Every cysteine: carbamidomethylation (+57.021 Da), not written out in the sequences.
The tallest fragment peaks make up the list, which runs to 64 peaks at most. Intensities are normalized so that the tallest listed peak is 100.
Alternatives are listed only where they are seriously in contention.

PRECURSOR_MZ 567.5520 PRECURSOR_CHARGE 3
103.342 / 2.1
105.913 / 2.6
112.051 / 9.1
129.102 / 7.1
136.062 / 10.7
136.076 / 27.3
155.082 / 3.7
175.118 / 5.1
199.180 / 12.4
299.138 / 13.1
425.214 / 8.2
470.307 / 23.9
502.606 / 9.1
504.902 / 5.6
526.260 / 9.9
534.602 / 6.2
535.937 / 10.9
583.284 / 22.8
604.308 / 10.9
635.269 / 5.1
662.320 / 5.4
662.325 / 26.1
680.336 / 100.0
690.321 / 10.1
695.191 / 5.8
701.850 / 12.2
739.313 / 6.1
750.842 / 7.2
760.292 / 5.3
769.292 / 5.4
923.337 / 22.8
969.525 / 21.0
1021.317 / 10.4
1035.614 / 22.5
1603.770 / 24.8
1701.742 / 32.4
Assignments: 175.118 y(1) +R, 425.214 y(3) +SY, 526.260 y(4) +T, 583.284 y(5) +G, 680.336 y(6) +P, 769.292 y(13)++, 1021.317 b(8), 662.325 y(6)-H2O, 760.292 y(13)-H2O++, 923.337 b(8)-H3PO4, 299.138 a(2), 155.082 internal-PG, 136.076 imm. Y
Proposed peptide: YYGHSMS[+79.9663]DPGTSYR
Chance of being right: 0.50
Runners-up: YYGHS[+79.9663]MSDPGTSYR 0.35
The peaks do not settle the modification site.
Organism: Exaiptasia diaphana
Neutral mass: 1699.634 Da

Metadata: Organism(s): Exaiptasia diaphana. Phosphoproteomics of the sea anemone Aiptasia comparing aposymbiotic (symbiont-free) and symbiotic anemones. Recorded for this sample: material: whole anemones; extract: TiO2 phosphopeptide enrichment after high pH fractionation. The enzyme used for digestion was trypsin. These are deconvoluted peaks, so an ion of higher charge, the precursor included, can appear at its 1+ m/z.